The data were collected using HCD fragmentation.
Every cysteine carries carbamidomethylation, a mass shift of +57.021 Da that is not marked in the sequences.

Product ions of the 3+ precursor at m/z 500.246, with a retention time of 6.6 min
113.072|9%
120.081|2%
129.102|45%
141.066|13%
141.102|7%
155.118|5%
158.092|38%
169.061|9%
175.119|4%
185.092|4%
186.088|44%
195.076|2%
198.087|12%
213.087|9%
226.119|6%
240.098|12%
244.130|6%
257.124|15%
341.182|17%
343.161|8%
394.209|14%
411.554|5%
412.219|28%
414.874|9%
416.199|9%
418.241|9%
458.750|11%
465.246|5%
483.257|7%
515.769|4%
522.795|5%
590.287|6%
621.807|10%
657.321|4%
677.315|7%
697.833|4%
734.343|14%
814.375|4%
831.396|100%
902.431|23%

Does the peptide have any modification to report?
No, nothing to report.

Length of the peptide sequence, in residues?
16 residues.

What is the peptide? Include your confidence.
NAAPDKAPGSGDRVSG - 0.99

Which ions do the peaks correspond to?
158.09	a2
169.06	b2-NH3
185.09	int. PD-CO
186.09	b2
213.09	int. PD
226.12	int. APG
240.10	b3-NH3
244.13	y3-H2O
257.12	b3
341.18	int. PDK
412.22	int. APDK
414.87	y13+++
416.20	y9++
418.24	y4
515.77	y11++
590.29	y6
621.81	y13++
657.32	y14++
677.32	y7
734.34	y8
814.38	y9-NH3
831.40	y9
902.43	y10